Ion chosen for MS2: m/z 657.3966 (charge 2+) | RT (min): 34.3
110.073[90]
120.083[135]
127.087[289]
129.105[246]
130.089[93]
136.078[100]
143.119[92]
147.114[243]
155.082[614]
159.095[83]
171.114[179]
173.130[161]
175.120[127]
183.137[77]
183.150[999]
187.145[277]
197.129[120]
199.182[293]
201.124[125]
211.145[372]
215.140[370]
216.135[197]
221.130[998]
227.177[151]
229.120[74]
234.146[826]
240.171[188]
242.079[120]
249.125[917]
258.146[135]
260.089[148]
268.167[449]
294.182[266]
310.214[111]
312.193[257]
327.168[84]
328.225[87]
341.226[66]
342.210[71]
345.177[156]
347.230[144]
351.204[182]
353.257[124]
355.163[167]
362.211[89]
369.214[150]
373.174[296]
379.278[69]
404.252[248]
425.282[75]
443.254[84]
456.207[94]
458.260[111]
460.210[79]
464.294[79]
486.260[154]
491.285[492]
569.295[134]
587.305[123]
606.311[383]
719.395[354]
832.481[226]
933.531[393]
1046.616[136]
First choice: LGPLTLLDSGISK (0.99)
PTMs: none | Monoisotopic mass: 1312.7602 Da | Explained intensity: 45% | Backbone bonds with an ion: 11 of 12 | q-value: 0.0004 | Precursor neutral mass: 1312.779 Da | Order not shown by the fragments: L1-G2
Fragment assignments: 147.114 (y1), 234.146 (y2), 347.230 (y3), 404.252 (y4), 491.285 (y5), 606.311 (y6), 719.395 (y7), 832.481 (y8), 933.531 (y9), 1046.616 (y10), 171.114 (b2), 268.167 (b3), 130.089 (y1-NH3), 216.135 (y2-H2O), 458.260 (y9-H2O++), 464.294 (b5-H2O), 143.119 (a2), 240.171 (a3), 242.079 (internal DSG-H2O), 258.146 (internal SGI), 260.089 (internal DSG), 294.182 (internal PLT-H2O), 310.214 (internal LTL-H2O), 312.193 (internal PLT), 328.225 (internal LTL), 345.177 (internal SGIS), 369.214 (internal GPLT), 373.174 (internal LDSG), 443.254 (internal TLLD)

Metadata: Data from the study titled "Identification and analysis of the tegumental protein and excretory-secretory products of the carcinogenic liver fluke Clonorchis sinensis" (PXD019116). Organisms in this study: Rattus norvegicus and Clonorchis sinensis. Experimental condition: time: adult stage. Enzymatic digestion was performed using trypsin. The instrument in this experiment was LTQ Orbitrap Elite.